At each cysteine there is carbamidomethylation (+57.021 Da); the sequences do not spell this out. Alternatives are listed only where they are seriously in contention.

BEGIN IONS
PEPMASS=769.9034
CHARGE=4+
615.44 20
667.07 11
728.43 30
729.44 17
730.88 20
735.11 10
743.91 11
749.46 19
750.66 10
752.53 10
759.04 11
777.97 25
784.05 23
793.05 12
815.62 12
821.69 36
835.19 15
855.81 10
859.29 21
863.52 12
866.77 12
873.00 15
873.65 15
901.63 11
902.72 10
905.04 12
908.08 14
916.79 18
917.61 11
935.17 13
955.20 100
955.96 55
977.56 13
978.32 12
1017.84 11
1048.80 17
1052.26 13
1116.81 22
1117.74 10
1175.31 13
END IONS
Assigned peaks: 821.69 [b22^3+], 728.43 [y6], 615.44 [y5], 749.46 [b7], 729.44 [y6 iso1], 873.00 [y15^2+], 1175.31 [b21^2+], 815.62 [y14^2+], 667.07 [b12^2+], 759.04 [y13^2+]
Shortlist: {"HAVTNPEILDELDIDEETKSVLLQNIK": "90%"}
Error: -4.2 ppm | Intensity explained: 25%

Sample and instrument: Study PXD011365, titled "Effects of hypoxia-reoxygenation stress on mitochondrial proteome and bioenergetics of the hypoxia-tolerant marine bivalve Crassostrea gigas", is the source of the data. Taxonomy: Magallana gigas. The study asks how hypoxia-reoxygenation stress changes mitochondrial function and the mitochondrial proteome and phosphoproteome of the hypoxia-tolerant Pacific oyster. Gill mitochondria from oysters exposed to normoxia (control), 24 h hypoxia, or hypoxia followed by 1 h reoxygenation were analysed. Total mitochondrial proteome (n=3 per condition) and phosphoprotein-enriched fractions (n=5 per condition) were measured. Sample conditions: material: gill mitochondria; extract: phosphoprotein-enriched mitochondrial proteins. The protein sample was treated with trypsin for digestion. The fragment scans are low resolution (about ±0.5 m/z).